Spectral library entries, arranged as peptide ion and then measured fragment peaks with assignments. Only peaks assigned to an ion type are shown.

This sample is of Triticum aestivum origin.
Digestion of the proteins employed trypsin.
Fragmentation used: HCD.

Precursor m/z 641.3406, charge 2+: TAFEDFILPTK
120.081|100 imm F
129.103|30 y1-H2O
130.087|14 y1-NH3
145.097|28 a2
147.113|24 y1
173.093|16 b2
183.150|14 LP-CO internal
191.118|7 AF-CO internal
211.144|7 LP internal
219.115|5 AF internal
248.162|4 y2
249.125|11 FE-CO internal
277.120|11 FE internal
345.215|31 y3
376.188|4 DFI internal
392.145|7 FED internal
458.299|9 y4
833.481|9 y7
962.521|6 y8
1109.592|11 y9
Confidence in the match: firm, 99%

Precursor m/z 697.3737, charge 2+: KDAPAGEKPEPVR
175.119|44 y1
226.120|15 b2-H2O
227.103|11 b2-NH3
244.130|13 b2
297.158|9 b3-H2O
315.168|35 b3
355.162|14 DAPA internal
371.241|33 y3
395.198|7 b4-NH3
483.257|11 b5
491.773|8 y9++
540.298|71 y10++
566.816|7 y11-H2O++
575.816|61 y11++
597.336|62 y5
633.324|18 y12++
688.374|18 parent-H2O++
688.864|21 parent-NH3++
725.436|32 y6
854.484|6 y7
911.493|32 y8
982.536|25 y9
1023.513|9 b10
1079.588|100 y10
1248.632|7 y12-NH3
1265.665|29 y12
Confidence in the match: firm, 99%

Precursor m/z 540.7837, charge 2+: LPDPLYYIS
136.076|100 imm Y
183.149|18 a2
201.125|7 y2-H2O
211.145|25 b2
213.087|12 PD internal
219.134|11 y2
249.159|5 LY-CO internal
277.156|4 LY internal
299.140|3 YY-CO internal
308.160|3 b3-H2O
310.141|7 PDP internal
326.172|11 b3
327.135|7 YY internal
374.208|26 PLY internal
395.230|5 a4
423.225|19 b4
440.221|3 LYY internal
489.235|5 DPLY internal
508.314|7 a5
536.307|15 b5
537.270|14 PLYY internal
586.289|16 PDPLY internal
650.360|7 PLYYI internal
671.379|17 a6
699.374|25 b6
749.356|9 PDPLYY internal
834.444|11 a7
862.434|10 b7
Confidence in the match: firm, 98%